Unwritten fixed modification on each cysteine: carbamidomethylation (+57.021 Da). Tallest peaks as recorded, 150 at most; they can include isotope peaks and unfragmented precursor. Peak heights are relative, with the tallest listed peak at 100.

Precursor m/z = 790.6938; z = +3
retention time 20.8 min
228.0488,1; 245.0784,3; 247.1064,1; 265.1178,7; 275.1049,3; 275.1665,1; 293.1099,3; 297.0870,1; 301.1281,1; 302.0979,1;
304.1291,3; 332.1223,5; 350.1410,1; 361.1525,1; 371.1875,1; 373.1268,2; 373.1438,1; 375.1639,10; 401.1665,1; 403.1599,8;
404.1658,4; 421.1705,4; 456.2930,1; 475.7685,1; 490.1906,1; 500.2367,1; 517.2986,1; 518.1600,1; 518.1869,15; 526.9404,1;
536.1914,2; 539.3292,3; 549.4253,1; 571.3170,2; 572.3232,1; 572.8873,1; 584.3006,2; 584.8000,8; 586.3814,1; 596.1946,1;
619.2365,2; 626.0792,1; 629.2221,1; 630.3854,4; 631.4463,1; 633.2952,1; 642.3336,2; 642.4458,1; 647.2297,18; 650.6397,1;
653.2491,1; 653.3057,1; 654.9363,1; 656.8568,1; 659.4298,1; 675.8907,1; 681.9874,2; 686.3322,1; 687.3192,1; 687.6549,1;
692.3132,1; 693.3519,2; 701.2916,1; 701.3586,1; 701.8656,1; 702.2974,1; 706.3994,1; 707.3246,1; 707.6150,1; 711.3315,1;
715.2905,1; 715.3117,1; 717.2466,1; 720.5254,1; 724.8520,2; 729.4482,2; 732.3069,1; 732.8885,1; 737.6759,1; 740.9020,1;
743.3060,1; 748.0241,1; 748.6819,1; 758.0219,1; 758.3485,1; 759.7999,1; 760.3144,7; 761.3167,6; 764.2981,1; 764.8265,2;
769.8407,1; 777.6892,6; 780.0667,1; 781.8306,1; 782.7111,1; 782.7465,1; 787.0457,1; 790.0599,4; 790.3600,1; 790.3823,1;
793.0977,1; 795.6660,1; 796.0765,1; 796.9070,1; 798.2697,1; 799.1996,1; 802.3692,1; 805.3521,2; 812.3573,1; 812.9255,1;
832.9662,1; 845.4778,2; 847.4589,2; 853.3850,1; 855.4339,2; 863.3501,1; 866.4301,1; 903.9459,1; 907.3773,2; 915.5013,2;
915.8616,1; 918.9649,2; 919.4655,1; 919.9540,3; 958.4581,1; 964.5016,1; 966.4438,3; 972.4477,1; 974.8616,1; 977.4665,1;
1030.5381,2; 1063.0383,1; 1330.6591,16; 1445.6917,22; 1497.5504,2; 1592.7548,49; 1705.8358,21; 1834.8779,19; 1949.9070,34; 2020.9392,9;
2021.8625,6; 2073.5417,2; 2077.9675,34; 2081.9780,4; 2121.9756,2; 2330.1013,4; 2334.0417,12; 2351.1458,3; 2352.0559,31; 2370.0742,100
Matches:
1) EYGADELFDYHDADVIEQIK - 0.99
Calculated mass: 2369.0699 Da | Precursor error: -4.4 ppm | Intensity explained: 64% | Protein: Uncharacterized protein YNL134C (YNL134C, P53912) | Taxon: Saccharomyces cerevisiae | Neutral mass: 2369.060 Da | Order taken from the database: E1-Y2, A13-D14, E17-K20
Peak labels: parent (2370.0742), y13 (1592.7548), y18 (2077.9675), y16 (1949.9070), y12 (1445.6917), y14 (1705.8358), y15 (1834.8779), b6-H2O (647.2297), y11 (1330.6591), b5-H2O (518.1869), y17 (2020.9392), b4-H2O (403.1599), b7-H2O (760.3144), a2 (265.1178), b7-H2O M+1 (761.3167), b3-H2O (332.1223), b4-H2O M+1 (404.1658), y5 (630.3854), b4 (421.1705), DE internal (245.0784), b2 (293.1099), b2-H2O (275.1049), y16-H2O(2+) (966.4438), y6 (729.4482), b5 (536.1914), y10(2+) (584.3006), b8-H2O (907.3773), y9 (1030.5381), y8 (915.5013), y4 (517.2986), DAD internal (302.0979), YH internal (301.1281), DADV internal (401.1665)

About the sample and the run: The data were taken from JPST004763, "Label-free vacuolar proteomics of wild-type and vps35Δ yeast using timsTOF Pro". Taxonomy: Saccharomyces cerevisiae. Vacuoles were isolated from wild-type and vps35 deletion Saccharomyces cerevisiae grown to stationary phase and analysed by label-free proteomics. The aim was to identify retromer cargoes that accumulate in vacuoles when the retromer subunit Vps35 is missing. Experimental condition: strain: BY4741; material: isolated vacuoles; genotype: vps35 deletion; time: stationary phase. Digested with trypsin. Instrument = timsTOF Pro.